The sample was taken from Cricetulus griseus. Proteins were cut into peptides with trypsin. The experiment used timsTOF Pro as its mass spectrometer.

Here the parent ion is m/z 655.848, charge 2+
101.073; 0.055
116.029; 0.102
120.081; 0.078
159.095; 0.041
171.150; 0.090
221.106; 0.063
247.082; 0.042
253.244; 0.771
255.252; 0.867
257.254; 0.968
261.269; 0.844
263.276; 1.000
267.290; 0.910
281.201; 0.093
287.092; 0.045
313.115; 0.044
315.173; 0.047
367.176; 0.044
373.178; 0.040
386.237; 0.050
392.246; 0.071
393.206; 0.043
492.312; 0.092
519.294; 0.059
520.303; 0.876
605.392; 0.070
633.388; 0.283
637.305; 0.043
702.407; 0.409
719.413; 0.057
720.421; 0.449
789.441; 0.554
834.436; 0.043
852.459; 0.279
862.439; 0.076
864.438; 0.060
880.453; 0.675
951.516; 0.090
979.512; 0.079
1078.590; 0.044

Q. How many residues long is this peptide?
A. The peptide has 9 residues.

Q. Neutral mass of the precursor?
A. 1309.681 Da; that is (m/z − 1.00728) times 2.

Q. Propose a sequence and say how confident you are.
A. {"[TMTpro]-SQLSC[Carbamidomethyl]VVVD": "firm"}

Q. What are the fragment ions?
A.
  392.25 b1
  520.30 b2
  633.39 b3
  720.42 b4
  880.45 b5
  979.51 b6
  1078.59 b7
  702.41 b4-H2O
  862.44 b5-H2O
  492.31 a2
  605.39 a3
  852.46 a5

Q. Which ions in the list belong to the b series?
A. b1, b2, b3, b4, b5, b6 and b7.

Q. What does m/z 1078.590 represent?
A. m/z 1078.590, ion b7, the first 7 residues (SQLSCVV), charge 1+.

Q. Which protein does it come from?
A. Vesicle-fusing ATPase (NSF, P18708), residues 595 to 603.